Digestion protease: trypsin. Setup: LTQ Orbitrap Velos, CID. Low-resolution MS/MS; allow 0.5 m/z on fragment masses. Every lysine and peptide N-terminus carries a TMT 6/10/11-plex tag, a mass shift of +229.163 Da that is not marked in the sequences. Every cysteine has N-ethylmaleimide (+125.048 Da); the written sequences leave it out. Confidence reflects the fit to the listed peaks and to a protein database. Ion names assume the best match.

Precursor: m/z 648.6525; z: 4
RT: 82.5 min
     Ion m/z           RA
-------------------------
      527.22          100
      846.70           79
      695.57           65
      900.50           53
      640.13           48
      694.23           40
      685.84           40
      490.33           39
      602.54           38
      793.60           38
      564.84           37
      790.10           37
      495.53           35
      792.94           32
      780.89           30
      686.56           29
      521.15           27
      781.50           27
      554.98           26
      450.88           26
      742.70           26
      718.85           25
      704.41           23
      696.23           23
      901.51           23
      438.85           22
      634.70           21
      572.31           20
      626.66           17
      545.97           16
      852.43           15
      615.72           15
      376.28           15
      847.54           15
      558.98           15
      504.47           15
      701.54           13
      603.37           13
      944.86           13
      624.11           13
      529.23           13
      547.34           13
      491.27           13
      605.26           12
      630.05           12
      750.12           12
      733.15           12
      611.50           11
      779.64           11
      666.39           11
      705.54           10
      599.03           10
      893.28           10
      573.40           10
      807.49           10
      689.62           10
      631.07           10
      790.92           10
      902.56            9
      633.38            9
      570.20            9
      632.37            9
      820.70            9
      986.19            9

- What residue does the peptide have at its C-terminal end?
  Lysine (K)

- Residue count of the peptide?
  Its length is 18 residues.

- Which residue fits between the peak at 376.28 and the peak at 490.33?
  Gap of 114.05 observed, consistent with residue mass 114.04 for asparagine (N).

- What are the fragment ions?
  376.28 y1 +K
490.33 y2 +N
704.41 y4 +TI
900.50 y6 +PV
742.70 y9(2+) +LKL
495.53 y9(3+)
792.94 y10(2+) +T
893.28 y12(2+) +SL
807.49 b6
554.98 b9(2+) +SLT
611.50 b10(2+) +L
790.10 b11(2+) +K
846.70 b12(2+) +L
944.86 b14(2+) +PV
602.54 b10-H2O(2+)
491.27 y2 13C
705.54 y4 13C
901.51 y6 13C

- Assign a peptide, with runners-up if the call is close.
  YGGTAQSLTLKLPVTINK (confidence 99%)

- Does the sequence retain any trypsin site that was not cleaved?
  missed=1; after K11.